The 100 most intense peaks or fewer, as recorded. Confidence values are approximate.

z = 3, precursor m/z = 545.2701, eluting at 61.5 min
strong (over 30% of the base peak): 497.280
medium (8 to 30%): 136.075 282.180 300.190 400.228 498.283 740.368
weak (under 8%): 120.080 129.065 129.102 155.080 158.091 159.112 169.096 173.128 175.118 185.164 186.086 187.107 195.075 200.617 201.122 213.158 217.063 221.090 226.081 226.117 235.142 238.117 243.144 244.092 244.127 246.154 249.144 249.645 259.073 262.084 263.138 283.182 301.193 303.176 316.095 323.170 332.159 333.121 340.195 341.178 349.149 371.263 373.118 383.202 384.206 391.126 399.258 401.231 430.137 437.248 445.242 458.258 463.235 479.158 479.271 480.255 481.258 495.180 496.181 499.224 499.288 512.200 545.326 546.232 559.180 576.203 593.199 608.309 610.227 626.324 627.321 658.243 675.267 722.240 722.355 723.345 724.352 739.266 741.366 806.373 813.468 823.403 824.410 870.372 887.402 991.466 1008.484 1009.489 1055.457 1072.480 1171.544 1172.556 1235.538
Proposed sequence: VSLVYGQM[Oxidation]NEPPGAR, near certain
PTMs: oxidation on M8
Chemical formula: C70H112N20O23S
Calculated mass: 1632.7930 Da
Error: -2.8 ppm
Explained intensity: 83%
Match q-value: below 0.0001
Stretches of unproven order: V1-S2, G6-Q7
Interpreted peaks: [(129.065, "internal GA"), (136.075, "imm Y"), (155.080, "internal PG"), (158.091, "y1-NH3"), (159.112, "a2"), (169.096, "b2-H2O"), (173.128, "internal SL-CO"), (175.118, "y1"), (185.164, "internal LV-CO"), (186.086, "internal GQ"), (187.107, "b2"), (200.617, "y4^2"), (201.122, "internal SL"), (213.158, "internal LV"), (221.090, "internal YG"), (226.081, "internal NE-H2O"), (226.117, "internal PGA"), (235.142, "internal VY-CO"), (244.092, "internal NE"), (246.154, "y2"), (249.144, "y5^2"), (249.645, "y5^2 13C"), (262.084, "internal M[Oxidation]N"), (263.138, "internal VY"), (282.180, "b3-H2O"), (283.182, "b3-H2O 13C"), (300.190, "b3"), (301.193, "b3 13C"), (303.176, "y3"), (323.170, "internal PPGA"), (333.121, "internal GQM[Oxidation]"), (349.149, "internal YGQ"), (371.263, "a4"), (373.118, "internal M[Oxidation]NE-H2O"), (383.202, "y4-NH3"), (384.206, "y4-NH3 13C"), (391.126, "internal M[Oxidation]NE"), (399.258, "b4"), (400.228, "y4"), (401.231, "y4 13C"), (480.255, "y5-NH3"), (481.258, "y5-NH3 13C"), (496.181, "internal YGQM[Oxidation]"), (497.280, "y5"), (498.283, "y5 13C"), (499.224, "y9-H2O^2"), (499.288, "y5 13C2"), (608.309, "y6-H2O"), (626.324, "y6"), (722.355, "y7-H2O"), (740.368, "y7"), (741.366, "y7 13C"), (823.403, "y8-CH4SO"), (824.410, "y8-CH4SO 13C"), (870.372, "y8-NH3"), (887.402, "y8"), (1008.484, "b9"), (1009.489, "b9 13C"), (1055.457, "y10-NH3"), (1072.480, "y10"), (1171.544, "y11-CH4SO"), (1172.556, "y11-CH4SO 13C"), (1235.538, "y11")]

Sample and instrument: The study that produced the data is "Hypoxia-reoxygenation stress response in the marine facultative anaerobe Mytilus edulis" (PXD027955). The specimen is from Mytilus edulis. Sample conditions: material: digestive gland mitochondria; extract: phosphoprotein enrichment; treatment: normoxic control. Proteolytic enzyme: trypsin. Instrument for these spectra: Q Exactive.